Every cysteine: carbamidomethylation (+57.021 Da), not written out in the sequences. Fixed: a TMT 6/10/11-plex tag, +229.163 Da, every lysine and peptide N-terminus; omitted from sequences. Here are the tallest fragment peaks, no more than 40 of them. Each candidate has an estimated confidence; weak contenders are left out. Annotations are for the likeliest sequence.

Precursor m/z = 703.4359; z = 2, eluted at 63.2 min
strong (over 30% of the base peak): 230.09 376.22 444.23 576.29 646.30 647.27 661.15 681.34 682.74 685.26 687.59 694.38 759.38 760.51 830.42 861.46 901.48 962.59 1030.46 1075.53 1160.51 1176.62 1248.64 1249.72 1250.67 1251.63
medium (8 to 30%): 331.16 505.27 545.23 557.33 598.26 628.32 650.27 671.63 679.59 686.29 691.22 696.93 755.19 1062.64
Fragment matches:
y1+	376.22
y2+	505.27
y3+	576.29
y4+	647.27
y5+	760.51
y6+	861.46
y7+	962.59
y8+	1075.53
b1+	331.16
b2+	444.23
b3+	545.23
b4+	646.30
b5+	759.38
b6+	830.42
b7+	901.48
b8+	1030.46
b4-H2O+	628.32
p-H2O++	694.38
Best hit: TLTTIAAEK (99%)
PTMs: only the fixed ones; Molecular formula: C57[13C]8H114N12[15N]2O19; Calculated monoisotopic mass: 1404.8594 Da

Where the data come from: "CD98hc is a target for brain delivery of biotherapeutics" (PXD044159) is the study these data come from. The sample derives from Homo sapiens. The peptides result from digestion with trypsin. Instrument used: Orbitrap Fusion. Fragmentation used: CID. Low-resolution MS/MS; allow 0.5 m/z on fragment masses.